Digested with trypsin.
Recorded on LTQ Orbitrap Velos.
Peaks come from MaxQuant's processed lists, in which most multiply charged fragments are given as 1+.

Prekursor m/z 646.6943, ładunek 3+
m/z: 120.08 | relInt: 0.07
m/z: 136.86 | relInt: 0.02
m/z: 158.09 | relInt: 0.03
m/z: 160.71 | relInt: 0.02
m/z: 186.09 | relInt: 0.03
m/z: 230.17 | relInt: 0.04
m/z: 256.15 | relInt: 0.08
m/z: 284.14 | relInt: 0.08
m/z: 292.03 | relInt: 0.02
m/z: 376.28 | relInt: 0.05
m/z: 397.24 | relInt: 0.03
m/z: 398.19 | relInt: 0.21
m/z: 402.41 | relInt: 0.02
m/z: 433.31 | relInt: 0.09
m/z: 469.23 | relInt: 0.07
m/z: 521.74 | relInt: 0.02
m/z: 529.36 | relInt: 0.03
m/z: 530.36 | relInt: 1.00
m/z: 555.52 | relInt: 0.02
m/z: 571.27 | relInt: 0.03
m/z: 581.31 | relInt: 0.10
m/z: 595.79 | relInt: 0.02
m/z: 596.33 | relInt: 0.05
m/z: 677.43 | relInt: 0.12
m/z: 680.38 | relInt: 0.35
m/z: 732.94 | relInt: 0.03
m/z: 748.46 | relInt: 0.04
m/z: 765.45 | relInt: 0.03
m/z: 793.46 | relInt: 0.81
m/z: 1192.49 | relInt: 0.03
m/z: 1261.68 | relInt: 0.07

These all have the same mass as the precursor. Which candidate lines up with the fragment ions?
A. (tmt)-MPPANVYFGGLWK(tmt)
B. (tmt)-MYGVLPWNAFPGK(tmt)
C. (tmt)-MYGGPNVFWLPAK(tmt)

Candidate B, (tmt)-MYGVLPWNAFPGK(tmt). Totals of matched b and y ions: 1 for A, 8 for B and 1 for C.

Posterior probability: 99%
Peak assignments:
  120.08 imm F
  158.09 int(NA-CO)
  186.09 int(NA)
  230.17 whole tag
  256.15 int(PW-CO)
  284.14 int(PW)
  376.28 y1
  398.19 int(PWN)
  433.31 y2
  469.23 int(PWNA)
  530.36 y3
  677.43 y4
  680.38 b4
  748.46 y5
  793.46 b5
  1261.68 b9